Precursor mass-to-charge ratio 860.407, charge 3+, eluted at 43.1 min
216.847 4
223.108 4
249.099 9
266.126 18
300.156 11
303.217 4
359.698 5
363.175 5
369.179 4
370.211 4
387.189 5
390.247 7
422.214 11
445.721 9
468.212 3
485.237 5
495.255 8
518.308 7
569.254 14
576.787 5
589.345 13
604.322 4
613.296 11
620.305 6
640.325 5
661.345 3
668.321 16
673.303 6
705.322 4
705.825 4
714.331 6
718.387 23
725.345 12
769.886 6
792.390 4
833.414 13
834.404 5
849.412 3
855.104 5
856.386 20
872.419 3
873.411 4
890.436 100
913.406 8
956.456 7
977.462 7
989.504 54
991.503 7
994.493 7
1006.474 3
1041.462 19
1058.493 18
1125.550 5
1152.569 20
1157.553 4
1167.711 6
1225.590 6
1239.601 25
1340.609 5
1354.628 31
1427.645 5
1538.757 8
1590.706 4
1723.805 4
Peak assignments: 890.436 -> y8; 989.504 -> y9; 1354.628 -> y12; 1239.601 -> y11; 718.387 -> y6; 856.386 -> b8; 1152.569 -> y10; 1041.462 -> b10; 266.126 -> b2; 668.321 -> b6; 569.254 -> b5; 589.345 -> y5; 833.414 -> y7; 725.345 -> b7; 613.296 -> b11++; 300.156 -> int(K[Propionyl]D); 422.214 -> b4; 445.721 -> y8++; 249.099 -> b2-NH3; 495.255 -> y9++; 1538.757 -> y13; 913.406 -> b9; 390.247 -> y3; 977.462 -> b10-CH4SO; 956.456 -> y17++; 518.308 -> y4; 714.331 -> b13++; 620.305 -> y11++; 1225.590 -> b11; 769.886 -> y13++; 485.237 -> int(GQK[Propionyl]D); 1125.550 -> y21-CH4SO++; 1427.645 -> b13; 363.175 -> b7++; 387.189 -> int(K[Propionyl]DS); 1340.609 -> b12; 640.325 -> a6; 576.787 -> y10++; 359.698 -> y6++; 873.411 -> y8-NH3; 1157.553 -> y21++; 792.390 -> b8-CH4SO; 303.217 -> y2; 1590.706 -> b14; 369.179 -> int(K[Propionyl]DS-H2O); 604.322 -> b6-CH4SO; 705.825 -> b13-H2O++ 13C; 370.211 -> int(GQK[Propionyl]); 705.322 -> b13-H2O++; 872.419 -> y8-H2O; 661.345 -> b7-CH4SO; 849.412 -> b9-CH4SO
Possible identities:
- HQGVM[Oxidation]VGMGQK[Propionyl]DSYVGDEAQSKR - fairly confident
Mods: oxidation on M5 and propionylation on K11; Monoisotopic mass: 2578.1904 Da; Explained intensity: 89%; Measured neutral mass: 2578.199 Da

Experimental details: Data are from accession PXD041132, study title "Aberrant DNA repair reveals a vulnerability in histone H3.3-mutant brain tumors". The sample comes from Homo sapiens. Recorded for this sample: strain: U2OS; material: cells (histone gel bands from total extract). Enzymatic digestion was performed using trypsin. Measured on Q Exactive HF (HCD).